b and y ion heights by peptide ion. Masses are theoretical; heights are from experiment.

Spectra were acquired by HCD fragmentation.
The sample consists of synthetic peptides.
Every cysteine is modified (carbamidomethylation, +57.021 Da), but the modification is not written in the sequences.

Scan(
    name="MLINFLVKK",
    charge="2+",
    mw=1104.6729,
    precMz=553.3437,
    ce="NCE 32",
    peak_list=[(147.11, 190, "y1"), (245.13, 789, "b2"), (275.21, 260, "y2"), (358.22, 60, "b3"), (374.28, 150, "y3"), (374.74, 20, "y6^2"), (431.28, 200, "y7^2"), (472.26, 30, "b4"), (487.36, 110, "y4"), (487.82, 190, "y8^2"), (619.33, 50, "b5"), (634.43, 190, "y5"), (748.47, 669, "y6"), (831.48, 10, "b7"), (861.56, 999, "y7"), (974.64, 260, "y8")]
)

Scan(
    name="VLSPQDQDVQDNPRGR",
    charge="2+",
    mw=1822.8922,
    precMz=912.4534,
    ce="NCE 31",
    peak_list=[(175.12, 40, "y1"), (213.16, 90, "b2"), (232.14, 100, "y2"), (471.25, 180, "y8^2"), (485.29, 140, "y4"), (592.79, 899, "y10^2"), (599.34, 999, "y5"), (640.33, 100, "b6"), (714.36, 40, "y6"), (762.86, 490, "y13^2"), (768.39, 30, "b7"), (806.38, 340, "y14^2"), (825.40, 30, "b15^2"), (862.92, 40, "y15^2"), (883.42, 150, "b8"), (941.49, 390, "y8"), (1184.58, 110, "y10"), (1225.57, 170, "b11")]
)

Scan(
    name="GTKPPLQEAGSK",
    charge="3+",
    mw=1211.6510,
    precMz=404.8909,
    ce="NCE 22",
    peak_list=[(147.11, 30, "y1"), (159.08, 160, "b2"), (234.14, 30, "y2"), (241.14, 160, "b5^2"), (287.17, 30, "b3"), (291.17, 130, "y3"), (297.68, 50, "b6^2"), (310.16, 70, "y6^2"), (361.71, 90, "b7^2"), (362.20, 270, "y4"), (384.22, 170, "b4"), (415.22, 20, "y8^2"), (426.23, 30, "b8^2"), (463.75, 450, "y9^2"), (481.28, 170, "b5"), (491.25, 519, "y5"), (527.80, 999, "y10^2"), (578.32, 20, "y11^2"), (594.36, 230, "b6"), (619.30, 450, "y6"), (722.42, 30, "b7"), (732.39, 20, "y7"), (829.44, 50, "y8"), (926.49, 30, "y9")]
)

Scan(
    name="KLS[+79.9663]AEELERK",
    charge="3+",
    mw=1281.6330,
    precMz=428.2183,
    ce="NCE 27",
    peak_list=[(147.11, 100, "y1"), (152.11, 220, "y2^2"), (216.63, 30, "y3^2"), (242.19, 230, "b2"), (273.17, 589, "y4^2"), (303.21, 220, "y2"), (337.70, 240, "y5^2"), (402.22, 50, "y6^2"), (409.18, 20, "b3"), (432.26, 999, "y3"), (437.74, 140, "y7^2"), (480.22, 40, "b4"), (521.23, 110, "y8^2"), (545.34, 829, "y4"), (568.77, 50, "b9^2"), (577.78, 140, "y9^2"), (609.26, 270, "b5"), (674.38, 450, "y5"), (738.31, 280, "b6"), (803.43, 60, "y6"), (851.39, 20, "b7")]
)

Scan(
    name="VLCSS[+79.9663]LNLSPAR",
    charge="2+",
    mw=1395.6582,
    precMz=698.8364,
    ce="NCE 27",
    peak_list=[(175.12, 380, "y1"), (213.16, 380, "b2"), (343.21, 839, "y3"), (373.19, 380, "b3"), (430.24, 999, "y4"), (543.32, 350, "y5"), (592.76, 529, "y10^2"), (649.30, 90, "y11^2"), (657.37, 450, "y6"), (770.45, 140, "y7"), (937.45, 210, "y8"), (1024.48, 310, "y9"), (1184.51, 180, "y10")]
)

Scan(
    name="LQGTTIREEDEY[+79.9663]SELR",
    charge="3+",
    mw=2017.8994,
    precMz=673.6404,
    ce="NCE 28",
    peak_list=[(175.12, 20, "y1"), (242.15, 110, "b2"), (288.20, 30, "y2"), (504.28, 10, "y4"), (703.29, 40, "y10^2"), (747.31, 10, "y5"), (759.83, 30, "y11^2"), (810.35, 60, "y12^2"), (860.87, 70, "y13^2"), (876.35, 30, "y6"), (889.39, 999, "y14^2"), (953.41, 30, "y15^2"), (991.38, 20, "y7")]
)

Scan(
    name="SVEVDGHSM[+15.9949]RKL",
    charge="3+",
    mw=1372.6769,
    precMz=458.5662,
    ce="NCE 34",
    peak_list=[(132.10, 43, "y1"), (187.11, 890, "b2"), (260.20, 109, "y2"), (316.15, 109, "b3"), (325.69, 33, "y5^2"), (394.22, 228, "y6^2"), (416.30, 130, "y3"), (422.73, 695, "y7^2"), (480.24, 597, "y8^2"), (529.77, 521, "y9^2"), (587.27, 33, "b6"), (594.30, 999, "y10^2"), (643.83, 33, "y11^2"), (650.37, 445, "y5"), (787.42, 76, "y6"), (844.45, 98, "y7"), (959.47, 174, "y8")]
)

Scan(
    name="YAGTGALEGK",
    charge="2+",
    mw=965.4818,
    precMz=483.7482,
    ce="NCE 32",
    peak_list=[(147.11, 140, "y1"), (204.13, 330, "y2"), (235.11, 440, "b2"), (292.13, 100, "b3"), (333.18, 280, "y3"), (338.19, 20, "y7^2"), (446.26, 220, "y4"), (517.30, 80, "y5"), (574.32, 330, "y6"), (675.37, 150, "y7"), (732.39, 999, "y8"), (803.43, 509, "y9")]
)

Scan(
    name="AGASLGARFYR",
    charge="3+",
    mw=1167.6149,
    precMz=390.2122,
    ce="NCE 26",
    peak_list=[(129.07, 90, "b2"), (175.12, 30, "y1"), (200.10, 20, "b3"), (287.14, 10, "b4"), (385.21, 150, "y6^2"), (441.75, 150, "y7^2"), (485.27, 380, "y8^2"), (520.79, 500, "y9^2"), (549.30, 999, "y10^2")]
)